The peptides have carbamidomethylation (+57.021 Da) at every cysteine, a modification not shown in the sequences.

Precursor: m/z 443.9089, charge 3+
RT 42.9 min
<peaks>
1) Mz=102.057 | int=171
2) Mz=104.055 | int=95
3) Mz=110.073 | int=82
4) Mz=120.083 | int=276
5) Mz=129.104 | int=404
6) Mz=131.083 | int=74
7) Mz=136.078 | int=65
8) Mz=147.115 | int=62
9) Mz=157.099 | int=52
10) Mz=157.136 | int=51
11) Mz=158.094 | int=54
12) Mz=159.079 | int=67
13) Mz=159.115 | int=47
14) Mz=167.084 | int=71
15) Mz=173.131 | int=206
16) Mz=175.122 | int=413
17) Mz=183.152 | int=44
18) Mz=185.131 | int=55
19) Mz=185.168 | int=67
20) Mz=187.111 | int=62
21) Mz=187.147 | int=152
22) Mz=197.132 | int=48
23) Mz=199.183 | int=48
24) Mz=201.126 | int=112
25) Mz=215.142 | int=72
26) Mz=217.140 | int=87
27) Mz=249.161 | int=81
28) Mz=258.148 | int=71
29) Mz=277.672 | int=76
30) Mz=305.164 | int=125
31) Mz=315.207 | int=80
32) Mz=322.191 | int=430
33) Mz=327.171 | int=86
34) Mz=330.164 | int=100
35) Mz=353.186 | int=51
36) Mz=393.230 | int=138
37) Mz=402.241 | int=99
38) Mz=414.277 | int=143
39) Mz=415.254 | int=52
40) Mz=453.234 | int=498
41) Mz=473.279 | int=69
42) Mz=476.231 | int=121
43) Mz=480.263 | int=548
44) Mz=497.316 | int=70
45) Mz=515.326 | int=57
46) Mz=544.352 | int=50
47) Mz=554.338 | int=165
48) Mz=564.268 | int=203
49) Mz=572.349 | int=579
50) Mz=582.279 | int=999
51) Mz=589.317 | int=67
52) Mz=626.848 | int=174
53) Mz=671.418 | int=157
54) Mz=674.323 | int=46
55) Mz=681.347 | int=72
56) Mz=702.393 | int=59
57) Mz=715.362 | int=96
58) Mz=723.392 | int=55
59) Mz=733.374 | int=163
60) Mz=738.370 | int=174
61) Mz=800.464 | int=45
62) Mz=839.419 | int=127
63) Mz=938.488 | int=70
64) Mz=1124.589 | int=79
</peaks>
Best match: ENIHLSGVSAFR 0.90
Modifications: none
Chemical formula: C58H92N18O18
Precursor error: +15.9 ppm
Explained intensity: 29%
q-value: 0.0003
Precursor neutral mass: 1328.705 Da
Order not fixed by the main ion series: E1-L5, S6-V8
Peaks accounted for: 175.122 [y1], 322.191 [y2], 393.230 [y3], 480.263 [y4], 723.392 [y7], 158.094 [y1-NH3], 305.164 [y2-NH3], 476.231 [b4-H2O], 589.317 [b5-H2O], 733.374 [b7-H2O], 102.057 [a1], 258.148 [internal-LSG], 110.073 [immonium H], 120.083 [immonium F]

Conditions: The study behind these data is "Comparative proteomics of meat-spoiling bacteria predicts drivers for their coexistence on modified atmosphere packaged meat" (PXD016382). Sample conditions: material: bacterial cells; medium: meat simulation medium; time: exponential growth phase. Protease used: trypsin. Fragmentation by HCD; spectra measured on Q Exactive HF-X.